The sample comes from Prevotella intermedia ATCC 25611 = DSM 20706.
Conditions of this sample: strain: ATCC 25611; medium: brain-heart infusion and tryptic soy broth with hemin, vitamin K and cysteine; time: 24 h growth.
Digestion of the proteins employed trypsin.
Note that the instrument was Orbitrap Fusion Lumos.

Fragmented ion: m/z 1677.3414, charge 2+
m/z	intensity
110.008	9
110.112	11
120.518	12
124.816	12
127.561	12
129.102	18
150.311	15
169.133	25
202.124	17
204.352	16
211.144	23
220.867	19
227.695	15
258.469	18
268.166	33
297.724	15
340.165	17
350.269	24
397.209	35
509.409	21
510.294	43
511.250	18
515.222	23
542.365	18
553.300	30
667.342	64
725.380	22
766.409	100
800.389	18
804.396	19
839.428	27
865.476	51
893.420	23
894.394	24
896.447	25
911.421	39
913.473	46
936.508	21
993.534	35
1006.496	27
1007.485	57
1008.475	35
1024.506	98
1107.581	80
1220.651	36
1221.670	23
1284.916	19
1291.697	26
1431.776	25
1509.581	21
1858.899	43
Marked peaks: 553.300 is y5, 667.342 is y6 +N, 766.409 is y7 +V, 865.476 is y8 +V, 936.508 is y9 +A, 993.534 is y10 +G, 1107.581 is y11 +N, 1220.651 is y12 +I, 1291.697 is y13 +A, 211.144 is b2 +IP, 510.294 is b5 +VAE, 725.380 is b7 +NT, 839.428 is b8 +N, 896.447 is b9 +G, 1024.506 is b10 +Q, 129.102 is y1-18, 1006.496 is b10-18, 1007.485 is b10-17, 268.166 is int. PVA, 397.209 is int. PVAE, 511.250 is int. PVAEN
Peptide call: IPVAENTNGQPVIYSSGGDYAINGAVVNSTFAK - 90%
Formula: C148H229N39O50
Precursor mass error: +3.2 ppm
Explained intensity: 58%
Cleavages seen: 15 of 32
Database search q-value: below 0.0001
Observed mass: 3352.668 Da
Residues the ladder does not order: I1-P2, V3-E5, N6-T7, P11-Y20, S29-K33